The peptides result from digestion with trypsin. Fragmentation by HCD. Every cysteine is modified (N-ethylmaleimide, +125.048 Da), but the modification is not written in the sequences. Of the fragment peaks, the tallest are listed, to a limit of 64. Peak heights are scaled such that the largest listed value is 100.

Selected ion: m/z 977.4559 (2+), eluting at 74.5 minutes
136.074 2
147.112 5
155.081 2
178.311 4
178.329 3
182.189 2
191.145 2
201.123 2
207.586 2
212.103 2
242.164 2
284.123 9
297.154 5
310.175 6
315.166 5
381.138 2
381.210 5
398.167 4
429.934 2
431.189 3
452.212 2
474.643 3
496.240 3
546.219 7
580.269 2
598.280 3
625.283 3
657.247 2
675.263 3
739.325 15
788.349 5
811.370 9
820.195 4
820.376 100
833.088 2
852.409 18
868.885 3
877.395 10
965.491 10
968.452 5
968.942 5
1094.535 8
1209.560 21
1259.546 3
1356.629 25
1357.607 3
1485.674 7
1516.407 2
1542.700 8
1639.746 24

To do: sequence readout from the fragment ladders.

Since the precursor at m/z 977.4559 has charge 2+, its neutral mass is 1952.897 Da.

Take water plus a proton (19.018) as the start and read the y series from the C-terminus:
y1 147.112: +128.094 = K
y2 310.175: +163.063 = Y
y3 381.210: +71.035 = A
y4 496.240: +115.030 = D
y5 625.283: +129.043 = E
y6 739.325: +114.042 = N
y7 852.409: +113.084 = L/I
y8 965.491: +113.082 = L/I
y9 1094.535: +129.044 = E
y10 1209.560: +115.025 = D
y11 1356.629: +147.069 = F
y12 1485.674: +129.045 = E
y13 1542.700: +57.026 = G
y14 1639.746: +97.046 = P
Intact peptide (MH+) less the final y ion: 314.16 = perhaps K + W (order unknown)

From a start of one proton (1.007), the b ions read from the N-terminal end:
b2 201.123: +200.116 = perhaps L/I + S, or T + V (order unknown)
b3 315.166: +114.043 = N
b 598.280: +283.114 = perhaps P + W (order unknown)

Partial sequence: [gap 200.116]NPGEFDELLNEDAYK. L = Leu or Ile.

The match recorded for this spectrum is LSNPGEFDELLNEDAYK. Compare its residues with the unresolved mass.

Gap 200.116 -> LS (200.116)
Calculated mass 1952.900 Da; observed 1952.897 Da.

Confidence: 99%
Identified fragments: 136.074 (Y immonium) | 147.112 (y1) | 155.081 (int(PG)) | 201.123 (b2) | 212.103 (int(NP)) | 284.123 (int(PGE)) | 297.154 (b3-18) | 310.175 (y2) | 315.166 (b3) | 381.210 (y3) | 398.167 (int(NPGE)) | 431.189 (int(PGEF)) | 452.212 (b5-17) | 496.240 (y4) | 546.219 (int(PGEFD)) | 580.269 (b6-18) | 598.280 (b6) | 625.283 (y5) | 675.263 (int(PGEFDE)) | 739.325 (y6) | 811.370 (y14-18^2) | 820.376 (y14^2) | 852.409 (y7) | 868.885 (y15-17^2) | 877.395 (y15^2) | 965.491 (y8) | 968.452 (parent-18^2) | 968.942 (parent-17^2) | 1094.535 (y9) | 1209.560 (y10) | 1356.629 (y11) | 1485.674 (y12) | 1542.700 (y13) | 1639.746 (y14)